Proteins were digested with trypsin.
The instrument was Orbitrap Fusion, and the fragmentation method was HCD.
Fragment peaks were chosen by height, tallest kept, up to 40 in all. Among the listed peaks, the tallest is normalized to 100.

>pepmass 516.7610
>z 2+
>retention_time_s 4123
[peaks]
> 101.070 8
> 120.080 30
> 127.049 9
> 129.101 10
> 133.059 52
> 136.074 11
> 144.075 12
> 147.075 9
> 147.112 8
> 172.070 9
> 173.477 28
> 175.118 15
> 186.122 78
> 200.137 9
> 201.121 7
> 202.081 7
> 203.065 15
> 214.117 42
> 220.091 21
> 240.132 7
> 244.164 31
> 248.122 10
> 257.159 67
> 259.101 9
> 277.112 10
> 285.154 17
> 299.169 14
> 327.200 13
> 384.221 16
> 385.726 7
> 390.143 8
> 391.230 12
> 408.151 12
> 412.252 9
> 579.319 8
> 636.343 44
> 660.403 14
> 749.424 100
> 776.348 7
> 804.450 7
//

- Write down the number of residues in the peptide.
  10 amino acid residues.

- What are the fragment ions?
  186.122 (a2); 133.059 (y1); 214.117 (b2); 220.091 (y2); 384.221 (b4); 203.065 (y2-17); 299.169 (internal-GLQ); 327.200 (b3); 408.151 (y4); 277.112 (y3); 259.101 (y3-18); 412.252 (internal-IGLQ); 101.070 (Q immonium); 390.143 (y4-18); 202.081 (y2-18)

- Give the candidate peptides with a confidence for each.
  NVIGLQMGSN
Certainty: firm